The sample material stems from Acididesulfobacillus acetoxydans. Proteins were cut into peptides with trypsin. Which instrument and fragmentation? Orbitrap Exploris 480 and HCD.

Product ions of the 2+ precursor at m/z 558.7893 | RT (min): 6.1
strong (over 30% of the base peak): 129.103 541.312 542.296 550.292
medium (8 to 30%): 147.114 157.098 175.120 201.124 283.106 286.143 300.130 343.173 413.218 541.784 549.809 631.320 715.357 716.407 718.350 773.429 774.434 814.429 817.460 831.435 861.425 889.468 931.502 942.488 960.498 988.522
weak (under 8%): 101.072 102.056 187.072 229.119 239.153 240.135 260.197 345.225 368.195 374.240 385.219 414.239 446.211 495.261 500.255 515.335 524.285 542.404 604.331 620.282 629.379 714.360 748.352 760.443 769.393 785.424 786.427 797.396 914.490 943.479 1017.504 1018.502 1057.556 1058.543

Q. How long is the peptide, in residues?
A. Residue count: 11.

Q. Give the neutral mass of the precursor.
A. It comes to 1115.564 Da, via (m/z − 1.00728) × 2.

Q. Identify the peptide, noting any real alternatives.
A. VGELSGGNQQK
Reliability: secure
Lower-ranked matches: nothing close

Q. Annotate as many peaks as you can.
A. imm Q 101.072, imm E 102.056, a2 129.103, y1 147.114, b2 157.098, b3 286.143, y3-18 385.219, y6 631.320, y7 718.350, y8 831.435, y10 1017.504, y10 isotope 1018.502
Probably co-isolated: RADGISNVQR (2+), giving y1 175.120, b3 343.173, b7 714.360, y6 716.407, y7 773.429